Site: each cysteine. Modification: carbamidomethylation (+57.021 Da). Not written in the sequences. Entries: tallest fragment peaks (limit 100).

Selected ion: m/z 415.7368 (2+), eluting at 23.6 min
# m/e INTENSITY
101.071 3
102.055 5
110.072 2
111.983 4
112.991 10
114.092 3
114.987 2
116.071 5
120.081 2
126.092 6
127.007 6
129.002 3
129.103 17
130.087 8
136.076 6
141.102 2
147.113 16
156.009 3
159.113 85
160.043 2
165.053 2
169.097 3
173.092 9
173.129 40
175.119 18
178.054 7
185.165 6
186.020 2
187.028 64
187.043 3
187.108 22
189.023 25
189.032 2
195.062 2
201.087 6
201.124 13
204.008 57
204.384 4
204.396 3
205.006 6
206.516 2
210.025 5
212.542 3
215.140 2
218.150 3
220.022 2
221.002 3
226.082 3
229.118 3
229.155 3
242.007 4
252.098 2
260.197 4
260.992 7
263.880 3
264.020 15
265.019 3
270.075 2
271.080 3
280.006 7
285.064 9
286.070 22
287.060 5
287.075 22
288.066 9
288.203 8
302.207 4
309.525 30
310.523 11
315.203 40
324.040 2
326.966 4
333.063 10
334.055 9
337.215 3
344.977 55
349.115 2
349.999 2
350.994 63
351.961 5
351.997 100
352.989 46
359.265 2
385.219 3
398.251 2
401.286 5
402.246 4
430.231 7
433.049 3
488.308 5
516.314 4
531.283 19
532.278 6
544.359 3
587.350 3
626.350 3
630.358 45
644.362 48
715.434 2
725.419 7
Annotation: {"a(2)": 159.113, "y(6)": 644.362, "y(3)": 315.203, "b(2)": 187.108, "y(5)": 531.283, "y(1)-H2O": 129.103, "y(1)": 147.113, "y(2)-NH3": 201.124, "y(1)-NH3": 130.087, "y(4)": 430.231, "y(7)-H2O": 725.419, "y(6)-H2O": 626.350, "b(2)-H2O": 169.097, "y(2)": 218.150}
Likeliest peptide: SVLTDPAK (0.99)
PTMs: none | Elemental formula: C36H63N9O13 | Monoisotopic mass: 829.4545 Da | Error: +5.4 ppm | Bonds covered: 6 of 7 | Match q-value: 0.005 | Organism: Homo sapiens | Measured neutral mass: 829.459 Da | Stretches of unproven order: S1-V2

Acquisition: Sample origin: Homo sapiens. The sample: strain: NB4; material: cells; extract: neutravidin pulldown of biotinylated proteins; method: BioID, label-free DDA, Q Exactive HF-X. Protease for the digest: trypsin. Fragmentation technique: HCD.